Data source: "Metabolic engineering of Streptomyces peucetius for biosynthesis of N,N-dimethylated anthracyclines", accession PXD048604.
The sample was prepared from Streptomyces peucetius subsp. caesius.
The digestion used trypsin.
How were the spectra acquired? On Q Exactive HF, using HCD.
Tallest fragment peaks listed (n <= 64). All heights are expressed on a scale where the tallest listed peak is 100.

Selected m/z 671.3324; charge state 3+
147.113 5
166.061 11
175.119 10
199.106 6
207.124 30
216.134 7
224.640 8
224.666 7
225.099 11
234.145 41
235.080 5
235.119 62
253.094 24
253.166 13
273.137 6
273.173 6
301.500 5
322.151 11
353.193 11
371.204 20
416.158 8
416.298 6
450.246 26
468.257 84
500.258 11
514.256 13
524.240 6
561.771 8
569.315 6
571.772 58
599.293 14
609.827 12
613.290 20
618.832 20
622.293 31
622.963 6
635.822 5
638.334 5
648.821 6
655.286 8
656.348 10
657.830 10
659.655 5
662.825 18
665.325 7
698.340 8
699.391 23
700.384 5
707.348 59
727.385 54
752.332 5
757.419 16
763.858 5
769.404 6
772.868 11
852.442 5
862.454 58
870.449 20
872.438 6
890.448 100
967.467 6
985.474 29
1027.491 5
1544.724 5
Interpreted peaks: y1 at 147.113 | y2 at 234.145 | y3 at 371.204 | y4 at 468.257 | y5 at 599.293 | y7 at 769.404 | y8 at 870.449 | y9 at 985.474 | y10++ at 561.771 | b5 at 569.315 | b6 at 656.348 | b7 at 727.385 | b8 at 890.448 | b9++ at 514.256 | b10++ at 571.772 | b11++ at 622.293 | b13++ at 707.348 | b14 at 1544.724 | b14++ at 772.868 | y2-H2O at 216.134 | y3-H2O at 353.193 | y4-H2O at 450.246 | y8-H2O at 852.442 | y9-H2O at 967.467 | b2-NH3 at 253.166 | b6-H2O at 638.334 | b8-H2O at 872.438 | b11-H2O++ at 613.290 | b12-H2O++ at 662.825 | b13-H2O++ at 698.340 | b14-H2O++ at 763.858 | a7 at 699.391 | a8 at 862.454 | prec-H2O+++ at 665.325 | int PH-CO at 207.124 | int HS at 225.099 | int PH at 235.119 | int HD at 253.094 | int PHS at 322.151 | int YHD at 416.158
Assignment: LRNANSAYHDTVAMPHSK
Probability correct: 99%
Formula: C85H134N28O27S
Precursor error: +3.0 ppm
Matched intensity: 83%
Observed mass: 2010.975 Da